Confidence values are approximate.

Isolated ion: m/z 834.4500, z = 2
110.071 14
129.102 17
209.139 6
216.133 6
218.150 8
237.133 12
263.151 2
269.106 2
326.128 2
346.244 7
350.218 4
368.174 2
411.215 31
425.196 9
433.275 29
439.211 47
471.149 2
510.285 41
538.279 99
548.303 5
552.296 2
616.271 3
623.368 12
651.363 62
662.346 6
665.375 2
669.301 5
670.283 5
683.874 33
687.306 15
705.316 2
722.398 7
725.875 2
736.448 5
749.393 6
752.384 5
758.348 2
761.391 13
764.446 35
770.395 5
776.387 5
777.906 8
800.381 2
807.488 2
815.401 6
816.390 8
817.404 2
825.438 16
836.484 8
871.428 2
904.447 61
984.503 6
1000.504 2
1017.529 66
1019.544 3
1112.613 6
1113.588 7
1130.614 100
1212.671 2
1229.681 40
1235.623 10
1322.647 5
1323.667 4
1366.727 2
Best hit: LGMHVIIAGNNDSKAK [0.99]
Formula: C71H122N22O22S; Theoretical neutral mass: 1666.8825 Da; Precursor mass error: +1.8 ppm; Matched intensity: 91%; Bonds covered: 14 of 15; Measured neutral mass: 1666.885 Da; Order not fixed by the main ion series: A8-G9
Interpreted peaks: 1130.61: y11, 538.28: b5, 1017.53: y10, 651.36: b6, 904.45: y9, 439.21: b4, 510.29: a5, 1229.68: y12, 764.45: b7, 683.87: y13++, 411.22: a4, 433.28: y4, 129.10: y1-H2O, 825.44: parent-H2O++, 110.07: immonium H, 761.39: b15++, 623.37: a6, 237.13: internal-HV, 1235.62: b12, 425.20: internal-GMHV, 218.15: y2, 777.91: y15++, 816.39: y8-NH3, 1113.59: y11-NH3, 346.24: y3, 815.40: y8-H2O, 749.39: y14++, 1112.61: y11-H2O, 662.35: y6, 209.14: internal-HV-CO, 216.13: internal-SK, 776.39: y7, 548.30: y5, 736.45: a7, 1322.65: b13, 752.38: b15-H2O++, 350.22: internal-HVI, 269.11: internal-MH, 368.17: internal-MHV, 326.13: internal-GMH, 1000.50: y10-NH3, 725.88: b14++

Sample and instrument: Organism(s): Homo sapiens. Proteins were subjected to digestion with trypsin. Tandem mass spectra were obtained by HCD.